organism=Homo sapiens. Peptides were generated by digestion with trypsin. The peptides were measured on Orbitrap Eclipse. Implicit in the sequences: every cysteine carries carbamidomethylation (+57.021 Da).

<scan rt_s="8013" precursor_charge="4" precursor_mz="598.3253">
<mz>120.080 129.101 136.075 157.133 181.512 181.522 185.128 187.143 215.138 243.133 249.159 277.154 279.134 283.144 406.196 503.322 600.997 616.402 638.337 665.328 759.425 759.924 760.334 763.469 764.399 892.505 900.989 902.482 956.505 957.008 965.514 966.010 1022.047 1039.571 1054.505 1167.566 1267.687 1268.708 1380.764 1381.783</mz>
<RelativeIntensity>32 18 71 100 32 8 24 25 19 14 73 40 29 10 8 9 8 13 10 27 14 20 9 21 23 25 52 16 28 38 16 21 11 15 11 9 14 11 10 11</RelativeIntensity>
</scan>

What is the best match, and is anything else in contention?
AIYLEPWHLDIFEFLDLKK
ID confidence: 0.99

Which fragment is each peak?
157.133  a(2)
249.159  internal-IY-CO
136.075  imm(Y)
900.989  y(14)++
277.154  internal-IY
957.008  y(15)-NH3++
120.080  imm(F)
956.505  y(15)-H2O++
892.505  y(7)
185.128  b(2)
763.469  y(6)
966.010  y(15)++ iso1
759.924  y(12)++ iso1
215.138  internal-LE-CO
129.101  y(1)-H2O
965.514  y(15)++
1039.571  y(8)
759.425  y(12)++
243.133  internal-LE
1267.687  y(10)
616.402  y(5)
1022.047  y(16)++
1380.764  y(11)
503.322  y(4)
406.196  internal-YLE
600.997  y(14)+++

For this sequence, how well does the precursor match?
From the calculated m/z, 598.3253, an error of 0.0 ppm follows.

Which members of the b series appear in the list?
b2.

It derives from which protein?
Ribonucleoside-diphosphate reductase large subunit (RRM1, P23921), residues 298 to 316.